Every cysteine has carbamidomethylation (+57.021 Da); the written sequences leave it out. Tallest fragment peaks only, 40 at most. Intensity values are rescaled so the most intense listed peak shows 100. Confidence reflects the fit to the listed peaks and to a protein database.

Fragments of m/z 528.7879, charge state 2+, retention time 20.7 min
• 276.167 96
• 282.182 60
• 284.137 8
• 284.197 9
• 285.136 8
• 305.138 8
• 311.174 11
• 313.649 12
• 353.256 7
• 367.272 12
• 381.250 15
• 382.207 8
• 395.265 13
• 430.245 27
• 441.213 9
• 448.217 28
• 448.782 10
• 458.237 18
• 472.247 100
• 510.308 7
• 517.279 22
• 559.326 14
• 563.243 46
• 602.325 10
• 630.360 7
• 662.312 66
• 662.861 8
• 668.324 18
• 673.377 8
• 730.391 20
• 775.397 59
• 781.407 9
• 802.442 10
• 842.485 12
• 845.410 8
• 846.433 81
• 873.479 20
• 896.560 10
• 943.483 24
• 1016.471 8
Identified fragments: 276.167: y2 +TR; 448.217: y4 +GD; 563.243: y5 +D; 662.312: y6 +V; 775.397: y7 +L; 846.433: y8 +A; 943.483: y9 +P; 472.247: y9++; 282.182: b3 +LPA; 395.265: b4 +L; 781.407: b8; 367.272: a4; 284.197: ALV internal; 381.250: PALV internal
Peptide call: LPALVDGDTR (99%)
Modified residues: none | Theoretical neutral mass: 1055.5611 Da | Precursor mass error: +0.1 ppm | Intensity explained: 67% | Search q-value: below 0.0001 | Protein: Glutathione S-transferase domain protein (MXAN_0548, Q1DEV6) | Protein positions: 51-60

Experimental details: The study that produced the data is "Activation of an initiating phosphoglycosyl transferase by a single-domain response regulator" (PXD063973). Source organism: Myxococcus xanthus DK 1622. Recorded for this sample: strain: DK1622 background; material: cells. Proteolysis: trypsin. Spectra were acquired by HCD fragmentation; the instrument was Orbitrap Exploris 480.